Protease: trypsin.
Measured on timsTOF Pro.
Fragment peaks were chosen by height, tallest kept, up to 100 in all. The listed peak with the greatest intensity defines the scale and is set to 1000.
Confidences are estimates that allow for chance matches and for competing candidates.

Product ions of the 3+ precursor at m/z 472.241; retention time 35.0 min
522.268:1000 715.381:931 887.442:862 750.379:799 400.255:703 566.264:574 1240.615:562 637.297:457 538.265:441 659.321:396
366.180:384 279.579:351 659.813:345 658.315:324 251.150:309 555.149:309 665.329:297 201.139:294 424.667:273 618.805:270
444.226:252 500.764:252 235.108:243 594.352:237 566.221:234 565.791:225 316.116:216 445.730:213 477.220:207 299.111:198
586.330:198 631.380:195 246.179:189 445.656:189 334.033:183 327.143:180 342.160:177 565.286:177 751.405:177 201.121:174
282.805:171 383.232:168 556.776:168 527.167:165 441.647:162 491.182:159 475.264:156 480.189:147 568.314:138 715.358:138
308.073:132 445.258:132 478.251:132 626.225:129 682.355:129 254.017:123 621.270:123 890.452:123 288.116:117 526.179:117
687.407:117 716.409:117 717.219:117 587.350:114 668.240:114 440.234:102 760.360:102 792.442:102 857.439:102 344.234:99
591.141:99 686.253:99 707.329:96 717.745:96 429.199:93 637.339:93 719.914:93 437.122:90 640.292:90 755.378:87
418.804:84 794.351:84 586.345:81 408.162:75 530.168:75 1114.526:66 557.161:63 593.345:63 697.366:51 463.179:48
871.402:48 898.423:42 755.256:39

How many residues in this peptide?
A total of 12 residues.

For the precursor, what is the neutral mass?
M = (m/z − 1.00728) × 3 = 1413.701 Da.

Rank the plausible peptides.
VGEEIHLDFEAR
Assignment confidence: 90%

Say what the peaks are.
522.27 (y4), 887.44 (y7), 750.38 (y6), 1240.62 (y10-H2O), 637.30 (y5), 366.18 (internal-HLD), 658.32 (y11 2+), 665.33 (b6), 444.23 (y7 2+), 500.76 (y8 2+), 565.79 (y9 2+ M+1), 316.12 (internal-GEE), 565.29 (y9 2+), 556.78 (y9-NH3 2+), 429.20 (internal-GEEI)

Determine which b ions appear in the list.
b6.

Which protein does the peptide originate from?
tRNA pseudouridine synthase A (truA, B8GYF0), residues 179 to 190.

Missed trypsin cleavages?
None.